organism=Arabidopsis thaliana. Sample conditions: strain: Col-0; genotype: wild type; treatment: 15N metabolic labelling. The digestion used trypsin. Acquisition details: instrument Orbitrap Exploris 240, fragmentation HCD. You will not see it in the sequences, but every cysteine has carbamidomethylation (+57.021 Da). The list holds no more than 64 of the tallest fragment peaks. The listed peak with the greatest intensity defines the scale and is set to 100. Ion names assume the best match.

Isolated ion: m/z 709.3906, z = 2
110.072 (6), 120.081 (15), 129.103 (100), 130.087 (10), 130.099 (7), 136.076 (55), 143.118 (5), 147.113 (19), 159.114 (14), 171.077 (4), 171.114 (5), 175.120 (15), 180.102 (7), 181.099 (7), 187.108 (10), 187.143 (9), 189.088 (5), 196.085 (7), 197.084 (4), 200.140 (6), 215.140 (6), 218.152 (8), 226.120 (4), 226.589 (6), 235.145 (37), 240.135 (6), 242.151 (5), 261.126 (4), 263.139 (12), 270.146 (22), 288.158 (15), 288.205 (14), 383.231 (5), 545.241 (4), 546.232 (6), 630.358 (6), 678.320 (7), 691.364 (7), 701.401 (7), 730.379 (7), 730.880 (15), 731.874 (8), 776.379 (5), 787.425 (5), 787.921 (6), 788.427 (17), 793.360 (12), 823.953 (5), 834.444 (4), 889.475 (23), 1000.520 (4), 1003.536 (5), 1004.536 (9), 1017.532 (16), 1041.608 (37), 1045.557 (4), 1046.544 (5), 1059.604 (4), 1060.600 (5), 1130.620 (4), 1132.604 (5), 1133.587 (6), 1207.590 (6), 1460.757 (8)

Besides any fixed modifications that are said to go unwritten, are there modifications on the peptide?
No, nothing to report.

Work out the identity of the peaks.
ion	m/z
y1 +R	175.120
y6	630.358
y7 +A	701.401
y9 +TS	889.475
y10 +Q	1017.532
y11 +L	1130.620
b2 +SV	187.108
b3 +T	288.158
b8	788.427
y10-NH3	1000.520
b3-H2O	270.146
b4-H2O	383.231
a2	159.114

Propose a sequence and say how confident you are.
SVTLQTSALEGGVR
Reliability: 99%

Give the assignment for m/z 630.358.
The ion observed at m/z 630.358 is y6. It represents the last 6 residues (LEGGVR), charge 1+.

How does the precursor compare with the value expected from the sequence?
Error +6.6 ppm vs. calculated m/z 709.3859.

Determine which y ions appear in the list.
y1, y6, y7, y9, y10 and y11.

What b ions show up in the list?
b2, b3 and b8.